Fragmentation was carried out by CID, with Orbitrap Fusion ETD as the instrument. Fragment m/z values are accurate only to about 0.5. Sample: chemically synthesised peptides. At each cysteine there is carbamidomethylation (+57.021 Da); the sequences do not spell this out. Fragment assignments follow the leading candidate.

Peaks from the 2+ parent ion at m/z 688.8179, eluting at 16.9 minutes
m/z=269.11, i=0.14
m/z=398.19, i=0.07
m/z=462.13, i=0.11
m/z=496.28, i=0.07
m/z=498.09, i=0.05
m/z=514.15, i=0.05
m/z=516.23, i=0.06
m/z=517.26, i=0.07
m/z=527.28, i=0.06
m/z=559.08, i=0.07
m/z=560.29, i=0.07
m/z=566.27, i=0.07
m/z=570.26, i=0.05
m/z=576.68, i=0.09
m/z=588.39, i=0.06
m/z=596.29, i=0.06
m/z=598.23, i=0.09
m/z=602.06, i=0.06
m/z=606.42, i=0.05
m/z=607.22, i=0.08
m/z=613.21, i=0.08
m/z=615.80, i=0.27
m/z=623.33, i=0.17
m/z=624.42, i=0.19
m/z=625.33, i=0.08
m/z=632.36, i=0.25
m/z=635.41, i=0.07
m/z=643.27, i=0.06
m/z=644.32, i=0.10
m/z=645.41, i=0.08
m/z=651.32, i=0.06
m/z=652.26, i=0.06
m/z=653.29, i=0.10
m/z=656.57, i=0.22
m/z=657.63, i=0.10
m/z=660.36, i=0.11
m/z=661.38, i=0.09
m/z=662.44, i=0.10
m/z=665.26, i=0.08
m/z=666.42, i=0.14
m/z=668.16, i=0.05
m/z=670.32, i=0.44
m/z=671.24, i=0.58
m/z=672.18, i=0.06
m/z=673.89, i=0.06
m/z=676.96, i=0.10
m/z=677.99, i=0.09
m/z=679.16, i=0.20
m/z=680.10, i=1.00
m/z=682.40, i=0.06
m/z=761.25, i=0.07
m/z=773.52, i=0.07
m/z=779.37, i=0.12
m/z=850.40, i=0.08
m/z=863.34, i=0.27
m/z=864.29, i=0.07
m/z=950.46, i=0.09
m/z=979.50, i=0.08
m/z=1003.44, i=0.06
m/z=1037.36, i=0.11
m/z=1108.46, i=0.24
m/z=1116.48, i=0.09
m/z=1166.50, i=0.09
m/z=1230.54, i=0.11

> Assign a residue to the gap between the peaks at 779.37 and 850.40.
The step is 71.03; alanine (A) has residue mass 71.04 and matches it.

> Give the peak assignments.
* 779.37 = y6
* 850.40 = y7 +A
* 979.50 = y8 +E
* 1108.46 = y9 +E
* 623.33 = y10²⁺ +H
* 269.11 = b2 +MH
* 398.19 = b3 +E
* 527.28 = b4 +E
* 598.23 = b5 +A
* 761.25 = b6 +Y
* 1003.44 = b8 +NK
* 1116.48 = b9 +L
* 1230.54 = b10 +N
* 615.80 = b10²⁺
* 570.26 = a5
* 680.10 = precursor-H2O²⁺

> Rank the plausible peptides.
  MHEEAYNKLNQ - 99%

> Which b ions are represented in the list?
b2, b3, b4, b5, b6, b8, b9 and b10.